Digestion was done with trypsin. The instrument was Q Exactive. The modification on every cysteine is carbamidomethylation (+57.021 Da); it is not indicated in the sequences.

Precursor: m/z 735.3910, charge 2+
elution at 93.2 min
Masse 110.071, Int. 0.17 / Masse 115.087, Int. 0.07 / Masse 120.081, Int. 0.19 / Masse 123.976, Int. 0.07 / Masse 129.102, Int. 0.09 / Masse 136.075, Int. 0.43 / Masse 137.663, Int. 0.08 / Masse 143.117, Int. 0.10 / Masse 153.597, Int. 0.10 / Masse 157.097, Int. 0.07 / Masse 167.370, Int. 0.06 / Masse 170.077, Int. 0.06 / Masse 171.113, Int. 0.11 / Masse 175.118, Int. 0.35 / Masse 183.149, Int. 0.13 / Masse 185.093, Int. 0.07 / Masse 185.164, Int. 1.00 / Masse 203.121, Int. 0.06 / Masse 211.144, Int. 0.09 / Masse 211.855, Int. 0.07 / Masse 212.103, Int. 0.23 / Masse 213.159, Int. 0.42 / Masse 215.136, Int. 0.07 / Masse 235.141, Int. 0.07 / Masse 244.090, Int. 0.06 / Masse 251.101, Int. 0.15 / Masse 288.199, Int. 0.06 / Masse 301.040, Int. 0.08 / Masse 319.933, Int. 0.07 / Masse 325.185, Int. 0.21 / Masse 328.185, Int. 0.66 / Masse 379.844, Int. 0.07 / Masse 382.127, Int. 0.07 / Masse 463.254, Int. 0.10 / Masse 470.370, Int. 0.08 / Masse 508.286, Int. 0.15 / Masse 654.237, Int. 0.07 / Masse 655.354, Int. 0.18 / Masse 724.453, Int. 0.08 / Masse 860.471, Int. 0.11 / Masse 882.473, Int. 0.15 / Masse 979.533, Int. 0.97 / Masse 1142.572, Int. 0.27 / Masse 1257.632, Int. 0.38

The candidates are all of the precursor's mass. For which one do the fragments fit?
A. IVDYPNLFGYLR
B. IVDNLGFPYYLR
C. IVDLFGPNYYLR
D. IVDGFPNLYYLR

It is A, IVDYPNLFGYLR.

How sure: 0.99
Assignments: 120.081 -> immonium F | 136.075 -> immonium Y | 175.118 -> y1+ | 185.164 -> a2+ | 212.103 -> int. PN | 213.159 -> b2+ | 288.199 -> y2+ | 325.185 -> int. PNL | 328.185 -> b3+ | 508.286 -> y4+ | 655.354 -> y5+ | 882.473 -> y7+ | 979.533 -> y8+ | 1257.632 -> y10+